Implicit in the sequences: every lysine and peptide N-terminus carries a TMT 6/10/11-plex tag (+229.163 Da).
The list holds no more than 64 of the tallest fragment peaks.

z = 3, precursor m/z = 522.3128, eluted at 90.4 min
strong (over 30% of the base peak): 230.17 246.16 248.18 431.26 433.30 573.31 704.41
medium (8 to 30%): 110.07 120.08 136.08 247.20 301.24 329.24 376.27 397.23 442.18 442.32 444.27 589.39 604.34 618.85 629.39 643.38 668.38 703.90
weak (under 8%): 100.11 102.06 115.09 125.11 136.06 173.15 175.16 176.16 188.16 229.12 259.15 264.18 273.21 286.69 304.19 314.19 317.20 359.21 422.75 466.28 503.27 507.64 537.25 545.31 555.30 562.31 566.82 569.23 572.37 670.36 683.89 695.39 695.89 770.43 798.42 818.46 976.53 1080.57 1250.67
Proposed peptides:
1. VLFDNTGRGK: very high
Mods: only the fixed ones | Molecular formula: C64[13C]8H119N17[15N]2O19 | Calculated monoisotopic mass: 1563.9139 Da | Mass error: +1.7 ppm | Intensity explained: 40% | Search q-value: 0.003 | Source protein: AP-1 complex subunit mu-1 (AP1M1, Q9BXS5) | Position in protein: 218-227 | Measured neutral mass: 1563.917 Da | Residues whose order the peaks leave open: T6-G7
Assignments:
230.17: cleaved tag
431.26: y6 2+
433.30: y2
329.24: b1
618.85: y9 2+
442.32: b2
376.27: y1
301.24: a1
120.08: imm(F)
629.39: y4-NH3
589.39: b3
572.37: y3-NH3
818.46: b5
566.82: b8 2+
422.75: y6-NH3 2+
562.31: y8 2+
286.69: y3-NH3 2+
976.53: b7

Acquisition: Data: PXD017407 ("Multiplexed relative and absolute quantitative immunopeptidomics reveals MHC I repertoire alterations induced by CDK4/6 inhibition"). Sample source (organism): Homo sapiens. Protease for the digest: trypsin. Peptides were fragmented with HCD and the spectra were recorded on Q Exactive HF.